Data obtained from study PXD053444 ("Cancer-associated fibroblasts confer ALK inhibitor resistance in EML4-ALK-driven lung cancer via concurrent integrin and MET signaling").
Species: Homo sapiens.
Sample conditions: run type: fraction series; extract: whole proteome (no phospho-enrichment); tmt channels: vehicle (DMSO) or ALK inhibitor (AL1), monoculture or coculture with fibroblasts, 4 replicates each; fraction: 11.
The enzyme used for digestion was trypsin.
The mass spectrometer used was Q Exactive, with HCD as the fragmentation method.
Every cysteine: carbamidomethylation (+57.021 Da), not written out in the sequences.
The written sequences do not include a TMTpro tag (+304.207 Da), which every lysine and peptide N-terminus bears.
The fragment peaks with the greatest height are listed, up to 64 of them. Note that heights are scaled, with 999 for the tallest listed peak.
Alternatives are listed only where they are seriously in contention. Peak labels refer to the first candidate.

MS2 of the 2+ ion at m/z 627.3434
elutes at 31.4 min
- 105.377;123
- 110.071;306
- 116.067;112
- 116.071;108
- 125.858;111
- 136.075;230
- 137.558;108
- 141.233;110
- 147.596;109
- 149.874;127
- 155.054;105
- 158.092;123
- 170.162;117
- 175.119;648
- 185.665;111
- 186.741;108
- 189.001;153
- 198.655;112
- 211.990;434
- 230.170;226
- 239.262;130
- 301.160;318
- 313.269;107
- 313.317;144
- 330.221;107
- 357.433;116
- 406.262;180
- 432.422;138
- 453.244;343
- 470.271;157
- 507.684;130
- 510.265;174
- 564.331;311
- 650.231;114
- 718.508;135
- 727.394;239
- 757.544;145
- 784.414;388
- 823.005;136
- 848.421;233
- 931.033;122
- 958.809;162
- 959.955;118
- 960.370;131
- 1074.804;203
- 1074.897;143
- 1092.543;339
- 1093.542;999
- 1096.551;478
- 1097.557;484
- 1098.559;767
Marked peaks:
mz,ion
136.08,Imm-Y
158.09,y1-NH3
175.12,y1
406.26,b1
453.24,y4-NH3
470.27,y4
510.27,y5-NH3
564.33,b3
727.39,b4
784.41,b5
848.42,y8
Likeliest peptide: TSAYGPPTR [secure, 99%]
Formula: C49[13C]7H89N13[15N]2O17 | Precursor mass error: -1.1 ppm | Cleavages seen: 5 of 8 | Protein: WW domain-binding protein 11 (WBP11, Q9Y2W2) | Measured neutral mass: 1252.672 Da